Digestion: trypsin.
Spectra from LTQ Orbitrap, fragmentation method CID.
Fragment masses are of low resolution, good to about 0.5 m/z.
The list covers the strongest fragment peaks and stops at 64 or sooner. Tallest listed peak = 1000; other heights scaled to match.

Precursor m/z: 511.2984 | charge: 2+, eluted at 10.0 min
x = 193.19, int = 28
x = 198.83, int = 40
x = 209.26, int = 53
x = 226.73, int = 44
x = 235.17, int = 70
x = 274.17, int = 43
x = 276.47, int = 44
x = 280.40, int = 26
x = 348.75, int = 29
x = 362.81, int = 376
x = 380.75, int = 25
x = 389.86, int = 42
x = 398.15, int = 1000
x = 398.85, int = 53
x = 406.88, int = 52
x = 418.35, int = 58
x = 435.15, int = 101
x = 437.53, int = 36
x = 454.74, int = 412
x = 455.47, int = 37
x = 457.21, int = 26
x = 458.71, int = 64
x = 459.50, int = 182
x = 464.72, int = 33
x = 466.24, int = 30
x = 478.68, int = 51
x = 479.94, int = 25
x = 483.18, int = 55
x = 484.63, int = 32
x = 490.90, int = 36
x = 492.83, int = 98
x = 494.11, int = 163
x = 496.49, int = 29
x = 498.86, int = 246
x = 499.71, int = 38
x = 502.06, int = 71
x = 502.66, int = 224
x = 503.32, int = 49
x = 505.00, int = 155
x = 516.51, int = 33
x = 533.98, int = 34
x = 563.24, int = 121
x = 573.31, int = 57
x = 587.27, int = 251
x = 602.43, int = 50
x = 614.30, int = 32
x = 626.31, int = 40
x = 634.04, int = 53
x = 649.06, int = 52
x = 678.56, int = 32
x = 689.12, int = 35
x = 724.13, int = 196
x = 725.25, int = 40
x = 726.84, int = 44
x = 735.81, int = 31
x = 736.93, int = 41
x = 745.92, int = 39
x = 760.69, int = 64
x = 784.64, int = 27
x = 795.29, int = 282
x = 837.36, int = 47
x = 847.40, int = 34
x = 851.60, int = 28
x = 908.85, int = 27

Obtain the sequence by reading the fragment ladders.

Precursor: m/z 511.2984; charge: 2+; neutral mass: 1020.582 Da.

y-ion series, C-terminus onward, starting at 19.018 (water plus a proton):
y2 274.17: +255.15 = a mass that would fit R + V
y? 587.27: +313.10 = residues not identified by this step
y? 724.13: +136.86 = H
y? 795.29: +71.16 = A
Subtracting the last y ion from MH+: 226.30 = a mass that would fit E + P, or L/I + L/I

b series from the N-terminal end, starting value H+ (1.007):
b? 435.15: +434.14 = residues not identified by this step
b? 563.24: +128.09 = K/Q
b? 847.40: +284.16 = a mass that would fit F + H, or H + M(+15.99), or K/Q + R
Step from the final b ion to the whole peptide (MH+ - H2O): 156.18 = R

From b 563.24, y 274.17 and the neutral mass: 185.19 = a mass that would fit A + N, or G + K/Q
From b 847.40, y 274.17 and the neutral mass: 98.97 = V

So far the sequence reads <226.30>AH(K/Q)<185.19>VR, with masses in place of the unread parts.

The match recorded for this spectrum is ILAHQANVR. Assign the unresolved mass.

226.30: IL, 226.168 by calculation
185.19: AN, 185.080 by calculation
Calculated mass 1020.583 Da; observed 1020.582 Da.

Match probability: 0.99
Fragment matches:
- 274.17: y2
- 362.81: y6 2+
- 398.15: y7 2+
- 435.15: b4
- 454.74: y8 2+
- 563.24: b5
- 587.27: y5
- 724.13: y6
- 725.25: y6 13C
- 795.29: y7
- 847.40: b8